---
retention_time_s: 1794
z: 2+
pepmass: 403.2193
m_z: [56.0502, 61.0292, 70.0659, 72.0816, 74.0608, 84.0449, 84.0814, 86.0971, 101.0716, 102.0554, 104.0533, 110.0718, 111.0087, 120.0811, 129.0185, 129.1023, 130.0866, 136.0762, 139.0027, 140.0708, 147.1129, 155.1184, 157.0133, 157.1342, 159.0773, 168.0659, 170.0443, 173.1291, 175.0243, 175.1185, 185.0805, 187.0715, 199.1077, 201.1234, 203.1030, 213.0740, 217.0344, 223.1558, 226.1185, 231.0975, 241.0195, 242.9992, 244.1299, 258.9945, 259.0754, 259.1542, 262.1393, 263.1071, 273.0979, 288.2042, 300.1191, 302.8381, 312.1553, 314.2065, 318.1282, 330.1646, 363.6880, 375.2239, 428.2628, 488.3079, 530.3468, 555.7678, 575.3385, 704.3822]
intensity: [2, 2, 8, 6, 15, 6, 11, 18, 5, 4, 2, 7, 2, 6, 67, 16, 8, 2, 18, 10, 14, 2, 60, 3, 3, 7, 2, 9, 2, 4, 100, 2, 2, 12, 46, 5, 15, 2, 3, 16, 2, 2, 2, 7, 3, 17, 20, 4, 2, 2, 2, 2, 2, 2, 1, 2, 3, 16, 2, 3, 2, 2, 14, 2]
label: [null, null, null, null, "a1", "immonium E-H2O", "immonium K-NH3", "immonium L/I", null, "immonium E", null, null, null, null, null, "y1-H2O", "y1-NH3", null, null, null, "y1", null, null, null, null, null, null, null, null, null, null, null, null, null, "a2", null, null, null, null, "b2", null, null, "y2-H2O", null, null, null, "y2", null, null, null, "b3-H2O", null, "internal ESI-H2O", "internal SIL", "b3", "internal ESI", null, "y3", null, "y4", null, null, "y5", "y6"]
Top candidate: TESILDK
Certainty: high, 99%
PTMs: none
Elemental formula: C34H60N8O14
Calculated monoisotopic mass: 804.4229 Da
Explained intensity: 34%
Cleavages seen: 6 of 6

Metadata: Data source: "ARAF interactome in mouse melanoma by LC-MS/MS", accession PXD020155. Material from Mus musculus was analysed. Sample conditions: strain: NRAS-mutated mouse melanoma cells; material: cultured melanoma cells; medium: HAM F-12 with 10% fetal bovine serum; extract: anti-ARAF immunoprecipitation, on-bead tryptic digest. For digestion, trypsin was used. MS2 spectra: HCD, acquired on Q Exactive HF-X.